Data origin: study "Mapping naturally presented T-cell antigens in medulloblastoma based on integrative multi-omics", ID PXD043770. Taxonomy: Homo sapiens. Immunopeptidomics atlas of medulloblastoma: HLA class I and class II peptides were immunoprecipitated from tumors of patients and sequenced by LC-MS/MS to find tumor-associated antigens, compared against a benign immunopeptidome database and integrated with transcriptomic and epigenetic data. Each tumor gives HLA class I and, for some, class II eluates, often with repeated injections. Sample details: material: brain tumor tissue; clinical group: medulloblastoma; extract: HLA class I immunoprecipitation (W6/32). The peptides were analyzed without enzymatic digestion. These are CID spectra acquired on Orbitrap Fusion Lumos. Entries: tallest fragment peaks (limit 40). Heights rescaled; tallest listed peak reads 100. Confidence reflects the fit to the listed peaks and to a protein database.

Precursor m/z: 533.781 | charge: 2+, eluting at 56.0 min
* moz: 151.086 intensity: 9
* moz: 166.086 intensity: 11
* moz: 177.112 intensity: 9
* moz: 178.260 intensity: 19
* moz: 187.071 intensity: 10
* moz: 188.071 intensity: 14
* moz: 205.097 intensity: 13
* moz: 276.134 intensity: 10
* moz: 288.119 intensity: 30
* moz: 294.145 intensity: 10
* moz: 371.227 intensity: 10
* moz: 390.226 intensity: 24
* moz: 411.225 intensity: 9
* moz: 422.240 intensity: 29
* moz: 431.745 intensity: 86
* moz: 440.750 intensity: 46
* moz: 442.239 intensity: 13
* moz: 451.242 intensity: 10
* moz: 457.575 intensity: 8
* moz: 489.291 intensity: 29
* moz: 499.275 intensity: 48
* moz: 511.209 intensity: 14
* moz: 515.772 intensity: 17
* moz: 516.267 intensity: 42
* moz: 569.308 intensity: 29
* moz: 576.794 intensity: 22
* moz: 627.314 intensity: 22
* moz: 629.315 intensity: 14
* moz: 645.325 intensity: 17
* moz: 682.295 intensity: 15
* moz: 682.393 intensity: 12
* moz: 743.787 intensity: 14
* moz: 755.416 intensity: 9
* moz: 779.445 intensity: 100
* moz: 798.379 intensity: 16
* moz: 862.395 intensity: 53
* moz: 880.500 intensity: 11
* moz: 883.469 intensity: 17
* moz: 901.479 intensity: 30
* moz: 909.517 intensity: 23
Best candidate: GETPLFKQF
Probability correct: 50%
Could also be: GETPIFKQF (50%)
Measured neutral mass: 1065.547 Da
Annotated peaks for the first candidate:
166.086 y1
187.071 b2
276.134 y2-18
288.119 b3
294.145 y2
390.226 y6^2
422.240 y3
431.745 y7-18^2
440.750 y7^2
442.239 b8-18^2
451.242 b8^2
569.308 y4
627.314 b6-18
645.325 b6
682.393 y5
755.416 b7-18
779.445 y6
880.500 y7
883.469 b8-18
901.479 b8